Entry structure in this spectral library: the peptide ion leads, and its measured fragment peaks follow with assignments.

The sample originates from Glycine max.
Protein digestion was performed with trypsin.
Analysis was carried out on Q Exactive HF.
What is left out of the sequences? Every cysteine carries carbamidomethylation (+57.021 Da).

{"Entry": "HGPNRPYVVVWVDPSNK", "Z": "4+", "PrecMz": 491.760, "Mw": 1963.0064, "mz": [1119.602, 1091.622, 1020.531, 948.465, 921.479, 793.398, 749.424, 680.363, 659.336, 657.414, 631.349, 560.303, 510.772, 496.772, 461.237, 447.240, 445.240, 427.233, 412.206, 411.703, 409.220, 348.189, 261.156, 245.129, 244.092, 235.108, 233.165, 205.100, 201.123, 195.088, 190.097, 187.086, 185.164, 185.092, 175.119, 170.060, 159.092, 157.097, 147.113, 136.076], "RelativeIntensity": [1903, 906, 1765, 960, 1355, 3220, 1283, 910, 1298, 942, 1006, 4272, 6973, 1720, 4915, 3523, 10000, 1065, 1361, 1149, 879, 2021, 2300, 953, 1030, 941, 1127, 1220, 1249, 2101, 5298, 1443, 1005, 1029, 1394, 1082, 9312, 2053, 2064, 2173], "annotation": ["b10", "", "b9", "", "", "", "", "", "b6", "", "", "b10++", "b9++", "", "b8++", "", "y4", "y4-H2O", "", "b7++", "", "y3", "y2", "", "", "", "", "", "", "b2", "", "", "", "int. PS", "", "", "Imm-W", "int. PS-CO", "y1", "Imm-Y"]}
Confidence: almost certain, 99%

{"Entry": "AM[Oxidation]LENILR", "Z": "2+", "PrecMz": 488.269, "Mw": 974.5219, "mz": [862.426, 757.456, 747.404, 644.374, 616.365, 515.331, 460.275, 357.176, 347.192, 288.202, 233.131, 229.118, 219.080, 202.053, 201.124, 197.129, 185.129, 183.113, 175.119, 157.134, 155.081, 147.113, 143.118, 138.055, 136.075, 130.086, 129.102, 127.087, 120.081, 110.072, 104.053, 102.055, 101.071, 86.097, 84.081, 84.045, 74.061, 72.082, 70.066, 69.071], "RelativeIntensity": [318, 2411, 356, 1214, 318, 851, 384, 403, 410, 338, 341, 620, 1515, 1194, 795, 303, 789, 432, 1399, 752, 1182, 583, 465, 4531, 726, 321, 1022, 635, 1317, 433, 662, 406, 280, 10000, 771, 454, 550, 1215, 1396, 290], "annotation": ["", "y6", "", "y5", "", "y4", "", "int. LEN", "", "y2", "", "", "b2", "", "", "", "", "", "y1", "", "b2-CH4SO", "", "", "", "", "", "", "", "", "", "Imm-M", "Imm-E", "", "Imm-L/I", "", "Imm-E-H2O", "", "", "", ""]}
Confidence: almost certain, 99%

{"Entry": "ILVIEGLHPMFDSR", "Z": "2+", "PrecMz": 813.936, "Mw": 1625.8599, "mz": [1400.695, 1365.730, 1301.628, 1285.635, 1188.547, 1059.504, 1008.512, 1002.489, 889.397, 875.541, 857.490, 752.339, 744.401, 700.849, 651.319, 625.393, 572.351, 550.297, 512.307, 445.204, 431.232, 413.240, 399.225, 363.115, 326.243, 325.151, 308.173, 300.155, 272.106, 262.151, 243.133, 227.175, 213.160, 199.180, 185.165, 175.119, 159.091, 136.076, 129.102, 120.081], "RelativeIntensity": [1632, 584, 2703, 747, 3926, 4128, 601, 1238, 3899, 800, 1040, 8394, 1040, 792, 663, 1214, 635, 706, 1091, 737, 612, 865, 647, 791, 4080, 603, 588, 1010, 679, 10000, 781, 9199, 1407, 4556, 1589, 1500, 688, 1810, 718, 966], "annotation": ["y12", "b12", "y11", "", "y10", "y9", "", "y8", "y7", "b8", "", "y6", "", "y12++", "y11++", "b6", "", "", "", "y7++", "", "int. IEGL", "int. VIEG", "", "b3", "", "int. GLH", "int. IEG", "", "y2", "int. IE", "b2", "int. LV", "a2", "int. LV-CO", "y1", "", "", "", "Imm-F"]}
Confidence: almost certain, 99%

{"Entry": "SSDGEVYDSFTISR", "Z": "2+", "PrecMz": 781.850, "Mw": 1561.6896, "mz": [1349.642, 1273.617, 1152.518, 1119.530, 1118.534, 1087.541, 1067.496, 1005.459, 991.462, 988.471, 919.430, 825.411, 791.391, 772.365, 710.382, 625.294, 476.160, 458.153, 376.184, 302.097, 290.097, 272.087, 262.151, 261.155, 243.109, 228.134, 201.122, 197.128, 187.071, 175.119, 175.071, 173.128, 173.055, 171.113, 169.133, 147.076, 143.117, 136.076, 129.102, 120.081], "RelativeIntensity": [1099, 1365, 2417, 1262, 1179, 5190, 2898, 1046, 1815, 10000, 1968, 4402, 1472, 1576, 5703, 1092, 2202, 1558, 1399, 2886, 1063, 1458, 1545, 1226, 1355, 3633, 1416, 2059, 1265, 2180, 1017, 3655, 1228, 2189, 2957, 1129, 1348, 2280, 1410, 3142], "annotation": ["", "", "", "", "", "y9", "", "", "", "y8", "", "y7", "", "", "y6", "", "b5", "b5-H2O", "", "int. DGE", "b3", "b3-H2O", "y2", "", "", "", "int. IS", "", "int. GE", "y1", "b2", "int. IS-CO", "int. DG", "", "", "a2", "", "Imm-Y", "", "Imm-F"]}
Confidence: almost certain, 99%